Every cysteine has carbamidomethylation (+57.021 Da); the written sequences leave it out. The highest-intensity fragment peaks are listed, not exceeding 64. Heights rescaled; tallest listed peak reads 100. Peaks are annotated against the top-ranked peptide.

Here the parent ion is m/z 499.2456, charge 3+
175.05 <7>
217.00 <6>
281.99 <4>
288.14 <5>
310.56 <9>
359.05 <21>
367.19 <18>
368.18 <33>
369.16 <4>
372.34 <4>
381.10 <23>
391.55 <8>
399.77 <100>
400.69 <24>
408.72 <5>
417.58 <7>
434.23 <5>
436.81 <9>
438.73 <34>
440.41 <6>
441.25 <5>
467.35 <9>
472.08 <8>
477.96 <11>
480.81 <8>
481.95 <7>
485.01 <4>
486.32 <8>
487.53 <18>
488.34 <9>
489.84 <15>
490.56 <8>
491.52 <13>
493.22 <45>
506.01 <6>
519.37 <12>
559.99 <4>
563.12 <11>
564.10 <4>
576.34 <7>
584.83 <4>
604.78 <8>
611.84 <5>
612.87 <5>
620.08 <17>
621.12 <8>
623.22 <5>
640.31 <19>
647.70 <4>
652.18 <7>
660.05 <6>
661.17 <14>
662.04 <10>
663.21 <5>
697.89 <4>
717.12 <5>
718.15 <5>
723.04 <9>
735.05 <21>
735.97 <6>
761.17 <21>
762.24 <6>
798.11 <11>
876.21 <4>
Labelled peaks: 175.05 [y1]; 217.00 [b2]; 281.99 [y5^2+]; 288.14 [y2]; 310.56 [y6^2+]; 359.05 [y3]; 368.18 [y7^2+]; 381.10 [b7^2+]; 417.58 [y8^2+]; 438.73 [b8^2+]; 467.35 [b9^2+]; 493.22 [prec-H2O^3+]; 506.01 [y4]; 563.12 [y5]; 564.10 [y5 13C]; 604.78 [b12^2+]; 620.08 [y6]; 621.12 [y6 13C]; 640.31 [y12^2+]; 661.17 [b13^2+]; 697.89 [y13^2+]; 735.05 [y7]; 735.97 [y7 13C]; 761.17 [b7]; 762.24 [b7 13C]; 876.21 [b8]
Potential peptides:
  TDKPYGVN(+0.98)GGM(+15.99)ALR, 0.99
Chemical formula: C63H102N18O22S
Precursor error: +0.9 ppm
Share of listed intensity explained: 47%
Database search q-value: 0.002
Neutral mass: 1494.715 Da

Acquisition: Peptides were produced with trypsin as the protease. The experiment used CID for fragmentation. Fragment tolerance: 0.5 m/z.